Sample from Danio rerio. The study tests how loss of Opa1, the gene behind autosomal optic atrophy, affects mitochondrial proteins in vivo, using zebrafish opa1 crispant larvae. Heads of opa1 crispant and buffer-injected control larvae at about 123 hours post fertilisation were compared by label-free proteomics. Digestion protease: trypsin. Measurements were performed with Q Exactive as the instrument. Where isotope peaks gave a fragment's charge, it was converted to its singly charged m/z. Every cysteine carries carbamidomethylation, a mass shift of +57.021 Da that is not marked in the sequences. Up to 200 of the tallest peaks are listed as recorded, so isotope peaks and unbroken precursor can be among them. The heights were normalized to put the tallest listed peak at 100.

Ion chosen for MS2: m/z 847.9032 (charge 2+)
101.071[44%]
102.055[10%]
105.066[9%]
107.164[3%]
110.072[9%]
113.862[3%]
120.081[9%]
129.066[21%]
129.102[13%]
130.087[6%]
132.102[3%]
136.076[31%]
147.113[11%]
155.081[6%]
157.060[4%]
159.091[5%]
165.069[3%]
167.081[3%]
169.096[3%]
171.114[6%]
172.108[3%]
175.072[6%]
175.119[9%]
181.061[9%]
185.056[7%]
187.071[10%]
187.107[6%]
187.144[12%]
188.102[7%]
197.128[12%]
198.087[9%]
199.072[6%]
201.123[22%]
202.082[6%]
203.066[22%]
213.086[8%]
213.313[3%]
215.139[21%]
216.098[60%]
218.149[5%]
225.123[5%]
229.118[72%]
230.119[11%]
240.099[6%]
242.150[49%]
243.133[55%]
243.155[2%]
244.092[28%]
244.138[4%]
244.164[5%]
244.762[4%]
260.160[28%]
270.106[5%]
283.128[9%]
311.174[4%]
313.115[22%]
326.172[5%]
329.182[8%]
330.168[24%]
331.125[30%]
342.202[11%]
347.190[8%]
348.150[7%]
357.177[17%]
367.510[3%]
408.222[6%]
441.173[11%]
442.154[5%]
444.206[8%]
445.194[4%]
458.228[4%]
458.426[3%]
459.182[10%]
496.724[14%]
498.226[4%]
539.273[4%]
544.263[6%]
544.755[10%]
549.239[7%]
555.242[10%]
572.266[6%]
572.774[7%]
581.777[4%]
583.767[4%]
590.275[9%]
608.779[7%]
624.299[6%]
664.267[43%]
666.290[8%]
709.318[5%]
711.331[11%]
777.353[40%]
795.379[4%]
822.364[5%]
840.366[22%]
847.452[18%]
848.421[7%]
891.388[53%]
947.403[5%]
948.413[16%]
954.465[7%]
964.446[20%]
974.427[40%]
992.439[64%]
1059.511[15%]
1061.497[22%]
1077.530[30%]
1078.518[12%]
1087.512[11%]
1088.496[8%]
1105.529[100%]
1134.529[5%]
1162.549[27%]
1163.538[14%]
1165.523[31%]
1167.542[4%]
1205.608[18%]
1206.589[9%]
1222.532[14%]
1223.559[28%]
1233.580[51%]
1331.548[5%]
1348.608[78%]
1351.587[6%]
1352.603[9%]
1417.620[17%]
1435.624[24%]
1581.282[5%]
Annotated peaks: 101.071 (imm(Q)); 129.066 (internal GA); 132.102 (y1); 136.076 (imm(Y)); 171.114 (internal LG); 175.072 (internal DS-CO); 185.056 (internal DS-H2O); 187.071 (internal AD); 187.144 (internal TL-CO); 188.102 (internal NT-CO); 197.128 (internal TL-H2O); 198.087 (internal NT-H2O); 201.123 (internal DL-CO); 203.066 (internal DS); 215.139 (internal TL); 216.098 (internal NT); 229.118 (internal DL); 230.119 (internal DL+i); 242.150 (y2-H2O); 243.133 (y2-NH3); 243.155 (y2-H2O+i); 244.092 (internal GAD); 244.138 (y2-NH3+i); 260.160 (y2); 313.115 (internal DSQ-H2O); 329.182 (y3-H2O); 330.168 (y3-NH3); 331.125 (internal DSQ); 347.190 (y3); 357.177 (internal LGAD); 444.206 (y4-H2O); 445.194 (y4-NH3); 496.724 (b8(2+)); 544.263 (b9-H2O(2+)); 544.755 (b9-NH3(2+)); 549.239 (b4); 572.266 (y6-H2O); 572.774 (b10-H2O(2+)); 581.777 (b10(2+)); 590.275 (y6); 608.779 (b11-NH3(2+)); 664.267 (b5); 666.290 (b12-NH3(2+)); 709.318 (b13-H2O(2+)); 777.353 (b6); 891.388 (b7); 964.446 (a8); 974.427 (b8-H2O); 992.439 (b8); 1077.530 (a9); 1087.512 (b9-H2O); 1088.496 (b9-NH3); 1105.529 (b9); 1162.549 (b10); 1233.580 (b11); 1348.608 (b12); 1417.620 (b13-H2O)
Possible identities:
* YNRDDLNTLGADSQL (very high)
Modified residues: none | Calculated mass: 1693.7907 Da | Error: +0.7 ppm | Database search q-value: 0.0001 | From protein: Facilitated glucose transporter 1 (slc2a1a, Q285P3) | Residues: 474-488 | Species: Danio rerio